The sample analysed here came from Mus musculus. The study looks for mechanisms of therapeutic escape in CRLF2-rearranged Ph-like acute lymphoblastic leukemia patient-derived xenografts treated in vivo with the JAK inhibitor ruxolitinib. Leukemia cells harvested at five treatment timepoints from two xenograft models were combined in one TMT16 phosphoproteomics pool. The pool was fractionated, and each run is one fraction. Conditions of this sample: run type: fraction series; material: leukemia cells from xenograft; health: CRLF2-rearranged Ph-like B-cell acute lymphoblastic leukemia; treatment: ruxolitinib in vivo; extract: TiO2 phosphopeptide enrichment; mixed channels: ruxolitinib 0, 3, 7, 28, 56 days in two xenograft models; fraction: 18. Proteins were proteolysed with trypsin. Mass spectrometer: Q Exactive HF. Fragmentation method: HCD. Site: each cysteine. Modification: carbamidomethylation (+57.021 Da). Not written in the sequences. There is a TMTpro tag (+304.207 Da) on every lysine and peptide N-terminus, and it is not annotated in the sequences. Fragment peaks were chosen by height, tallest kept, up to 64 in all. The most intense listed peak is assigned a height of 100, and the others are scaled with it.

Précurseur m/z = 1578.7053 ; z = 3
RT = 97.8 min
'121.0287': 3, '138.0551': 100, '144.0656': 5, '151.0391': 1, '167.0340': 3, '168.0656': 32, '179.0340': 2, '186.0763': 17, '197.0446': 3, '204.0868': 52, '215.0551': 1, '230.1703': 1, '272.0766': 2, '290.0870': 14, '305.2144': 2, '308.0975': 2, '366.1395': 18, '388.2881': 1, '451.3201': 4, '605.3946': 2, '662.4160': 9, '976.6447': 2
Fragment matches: none
Rank 1: no confident match